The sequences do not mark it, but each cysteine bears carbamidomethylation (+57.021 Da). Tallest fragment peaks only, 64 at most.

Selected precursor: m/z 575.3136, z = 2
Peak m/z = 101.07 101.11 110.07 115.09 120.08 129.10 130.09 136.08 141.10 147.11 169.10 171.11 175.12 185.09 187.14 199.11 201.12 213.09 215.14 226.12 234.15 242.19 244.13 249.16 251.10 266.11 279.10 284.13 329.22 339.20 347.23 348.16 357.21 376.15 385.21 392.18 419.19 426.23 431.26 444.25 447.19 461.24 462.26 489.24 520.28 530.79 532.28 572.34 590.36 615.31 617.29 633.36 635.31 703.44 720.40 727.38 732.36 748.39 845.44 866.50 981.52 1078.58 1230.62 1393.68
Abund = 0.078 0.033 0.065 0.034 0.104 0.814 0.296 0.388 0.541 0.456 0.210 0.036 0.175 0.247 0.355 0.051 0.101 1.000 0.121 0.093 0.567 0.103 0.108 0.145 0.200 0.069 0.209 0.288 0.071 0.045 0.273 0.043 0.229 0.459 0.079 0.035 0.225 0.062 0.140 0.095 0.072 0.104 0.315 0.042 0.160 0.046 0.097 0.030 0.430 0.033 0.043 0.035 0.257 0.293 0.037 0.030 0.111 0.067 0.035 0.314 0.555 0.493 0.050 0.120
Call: APDYIKDISK
Confidence in the match: firm
PTMs: none | Monoisotopic mass: 1148.6077 Da | Explained intensity: 80% | Backbone bonds with an ion: 9 of 9 | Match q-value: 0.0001 | Order not shown by the fragments: none
Annotation: 147.11 (y1), 234.15 (y2), 347.23 (y3), 462.26 (y4), 590.36 (y5), 703.44 (y6), 866.50 (y7), 981.52 (y8), 1078.58 (y9), 169.10 (b2), 284.13 (b3), 447.19 (b4), 129.10 (y1-H2O), 130.09 (y1-NH3), 329.22 (y3-H2O), 444.25 (y4-H2O), 572.34 (y5-H2O), 530.79 (y9-H2O++), 266.11 (b3-H2O), 141.10 (a2), 419.19 (a4), 185.09 (internal PD-CO), 201.12 (internal IS), 213.09 (internal PD), 242.19 (internal IK), 244.13 (internal KD), 251.10 (internal DY-CO), 279.10 (internal DY), 357.21 (internal IKD), 376.15 (internal PDY), 392.18 (internal DYI), 489.24 (internal PDYI), 520.28 (internal DYIK), 732.36 (internal PDYIKD), 101.11 (imm. K), 136.08 (imm. Y)

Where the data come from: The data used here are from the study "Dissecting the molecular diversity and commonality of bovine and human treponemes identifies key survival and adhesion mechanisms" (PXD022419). The proteins had been digested by trypsin. Spectra were acquired on Q Exactive.